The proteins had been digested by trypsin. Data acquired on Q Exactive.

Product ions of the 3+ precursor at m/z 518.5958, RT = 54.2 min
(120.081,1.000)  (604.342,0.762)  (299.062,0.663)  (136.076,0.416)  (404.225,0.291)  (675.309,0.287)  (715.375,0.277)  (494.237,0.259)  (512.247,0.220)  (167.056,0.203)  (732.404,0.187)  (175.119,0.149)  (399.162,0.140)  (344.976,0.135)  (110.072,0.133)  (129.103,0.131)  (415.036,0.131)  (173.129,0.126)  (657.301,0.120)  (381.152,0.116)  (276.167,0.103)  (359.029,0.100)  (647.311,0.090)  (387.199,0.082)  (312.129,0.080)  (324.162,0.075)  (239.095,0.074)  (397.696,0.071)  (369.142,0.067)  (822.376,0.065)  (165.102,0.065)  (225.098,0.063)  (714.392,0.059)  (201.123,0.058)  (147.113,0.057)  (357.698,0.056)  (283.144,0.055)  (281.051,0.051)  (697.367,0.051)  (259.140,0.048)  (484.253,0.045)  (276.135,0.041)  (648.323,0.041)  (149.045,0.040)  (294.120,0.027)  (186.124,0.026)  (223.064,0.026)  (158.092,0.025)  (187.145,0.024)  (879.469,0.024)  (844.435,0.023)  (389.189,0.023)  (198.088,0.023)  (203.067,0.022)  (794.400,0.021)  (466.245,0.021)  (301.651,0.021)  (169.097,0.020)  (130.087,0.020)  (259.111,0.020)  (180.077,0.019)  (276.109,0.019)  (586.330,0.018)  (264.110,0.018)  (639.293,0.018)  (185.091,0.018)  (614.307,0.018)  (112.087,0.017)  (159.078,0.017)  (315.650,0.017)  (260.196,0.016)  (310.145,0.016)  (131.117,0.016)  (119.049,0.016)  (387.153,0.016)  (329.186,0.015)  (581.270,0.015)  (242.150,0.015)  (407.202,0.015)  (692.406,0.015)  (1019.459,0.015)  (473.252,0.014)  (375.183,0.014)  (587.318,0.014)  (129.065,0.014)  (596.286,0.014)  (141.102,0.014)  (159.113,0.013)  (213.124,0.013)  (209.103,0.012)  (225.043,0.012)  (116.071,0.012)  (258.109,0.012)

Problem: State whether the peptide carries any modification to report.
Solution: Nope.

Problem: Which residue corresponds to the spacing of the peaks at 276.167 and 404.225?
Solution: With a residue mass of 128.059, glutamine (Q) matches the gap of 128.058.

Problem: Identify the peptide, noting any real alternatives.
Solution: SSHSLYFQSLQTR (0.99)

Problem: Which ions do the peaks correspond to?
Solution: Imm-H (110.072), Imm-R-NH3 (112.087), Imm-F (120.081), Imm-Y (136.076), y1-NH3 (158.092), int. SL-CO (173.129), y1 (175.119), int. SL (201.123), int. SH (225.098), int. LQ (242.150), y2-NH3 (259.140), int. FQ (276.135), y2 (276.167), b3-H2O (294.120), b3 (312.129), y6-H2O^2 (357.698), b4-H2O (381.152), y3-NH3 (387.199), b4 (399.162), y3 (404.225), a5 (484.253), b5-H2O (494.237), b5 (512.247), y5-H2O (586.330), y5-NH3 (587.318), y5 (604.342), a6 (647.311), b6-H2O (657.301), b6 (675.309), y6-H2O (714.392), y6-NH3 (715.375), y6 (732.404), b7 (822.376), y7 (879.469), b9-H2O (1019.459)

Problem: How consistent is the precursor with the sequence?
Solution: Theoretical m/z 518.5951; mass error +1.4 ppm.

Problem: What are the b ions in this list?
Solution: b3, b4, b5, b6 and b7.

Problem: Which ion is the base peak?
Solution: m/z 120.081 is identified as Imm-F, representing the immonium ion of phenylalanine.